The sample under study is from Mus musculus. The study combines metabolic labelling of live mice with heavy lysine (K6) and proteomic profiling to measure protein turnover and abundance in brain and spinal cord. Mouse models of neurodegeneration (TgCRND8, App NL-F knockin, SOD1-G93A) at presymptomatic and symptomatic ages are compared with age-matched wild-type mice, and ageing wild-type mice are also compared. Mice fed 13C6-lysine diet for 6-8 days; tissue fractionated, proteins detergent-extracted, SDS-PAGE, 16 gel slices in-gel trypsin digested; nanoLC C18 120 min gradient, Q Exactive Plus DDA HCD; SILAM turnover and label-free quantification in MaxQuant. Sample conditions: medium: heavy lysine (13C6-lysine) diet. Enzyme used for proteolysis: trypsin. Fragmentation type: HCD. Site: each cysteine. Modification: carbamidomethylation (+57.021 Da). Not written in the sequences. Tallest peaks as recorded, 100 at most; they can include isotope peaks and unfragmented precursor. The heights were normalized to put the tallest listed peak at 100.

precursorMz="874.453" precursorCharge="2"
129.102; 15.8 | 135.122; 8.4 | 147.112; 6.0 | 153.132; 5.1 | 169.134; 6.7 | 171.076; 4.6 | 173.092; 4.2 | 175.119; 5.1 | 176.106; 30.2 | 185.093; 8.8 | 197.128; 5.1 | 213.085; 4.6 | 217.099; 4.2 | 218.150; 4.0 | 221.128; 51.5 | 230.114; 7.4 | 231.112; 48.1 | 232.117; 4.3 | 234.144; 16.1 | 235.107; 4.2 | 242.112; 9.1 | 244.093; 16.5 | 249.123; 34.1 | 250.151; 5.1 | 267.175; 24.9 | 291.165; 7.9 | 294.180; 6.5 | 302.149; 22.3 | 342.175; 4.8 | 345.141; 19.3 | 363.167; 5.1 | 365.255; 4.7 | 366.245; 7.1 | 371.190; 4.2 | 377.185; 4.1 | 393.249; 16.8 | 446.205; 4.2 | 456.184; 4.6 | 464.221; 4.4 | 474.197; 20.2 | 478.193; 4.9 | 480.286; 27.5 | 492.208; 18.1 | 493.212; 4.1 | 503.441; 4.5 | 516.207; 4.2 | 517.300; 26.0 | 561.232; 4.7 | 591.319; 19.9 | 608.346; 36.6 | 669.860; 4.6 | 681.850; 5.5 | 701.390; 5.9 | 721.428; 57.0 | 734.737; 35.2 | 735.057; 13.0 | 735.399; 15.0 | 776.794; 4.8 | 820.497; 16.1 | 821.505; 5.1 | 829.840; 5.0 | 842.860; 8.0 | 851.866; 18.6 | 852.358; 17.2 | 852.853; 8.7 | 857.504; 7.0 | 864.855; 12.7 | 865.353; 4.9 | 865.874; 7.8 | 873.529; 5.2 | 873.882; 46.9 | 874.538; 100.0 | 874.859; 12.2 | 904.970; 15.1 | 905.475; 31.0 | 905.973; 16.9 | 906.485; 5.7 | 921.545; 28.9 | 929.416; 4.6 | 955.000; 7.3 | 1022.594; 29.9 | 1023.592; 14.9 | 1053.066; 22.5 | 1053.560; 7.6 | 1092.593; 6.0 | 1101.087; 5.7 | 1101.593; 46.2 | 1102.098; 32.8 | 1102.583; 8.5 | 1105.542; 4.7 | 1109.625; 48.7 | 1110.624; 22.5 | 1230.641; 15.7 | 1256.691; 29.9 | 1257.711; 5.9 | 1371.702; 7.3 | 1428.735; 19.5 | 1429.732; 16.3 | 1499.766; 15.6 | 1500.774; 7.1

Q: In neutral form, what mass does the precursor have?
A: 1746.891 Da, which is the difference m/z − 1.00728 multiplied by 2.

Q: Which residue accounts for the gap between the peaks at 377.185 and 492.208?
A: That is a gap of 115.023, so it matches aspartate (D) (residue mass 115.027).

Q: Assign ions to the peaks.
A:
m/z 135.122: y_1-H2O
m/z 153.132: y_1
m/z 173.092: int(TA)
m/z 221.128: a_2
m/z 230.114: int(TAG)
m/z 231.112: b_2-H2O
m/z 232.117: b_2-H2O+i
m/z 235.107: int(FS)
m/z 244.093: int(AGD)
m/z 249.123: b_2
m/z 250.151: y_2-NH3
m/z 267.175: y_2
m/z 302.149: b_3-H2O
m/z 342.175: int(QNV)
m/z 345.141: int(TAGD)
m/z 366.245: y_3
m/z 377.185: b_4
m/z 474.197: b_5-H2O
m/z 480.286: y_4
m/z 492.208: b_5
m/z 493.212: b_5+i
m/z 591.319: y_5-NH3
m/z 608.346: y_5
m/z 721.428: y_6
m/z 820.497: y_7
m/z 821.505: y_7+i
m/z 921.545: y_8
m/z 1022.594: y_9
m/z 1023.592: y_9+i
m/z 1092.593: y_10-NH3
m/z 1109.625: y_10
m/z 1110.624: y_10+i
m/z 1256.691: y_11
m/z 1428.735: y_13
m/z 1429.732: y_13+i
m/z 1499.766: y_14
m/z 1500.774: y_14+i

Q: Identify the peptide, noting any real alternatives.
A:
1. FTAGDFSTTVIQNVNK[+6.0201] [confident]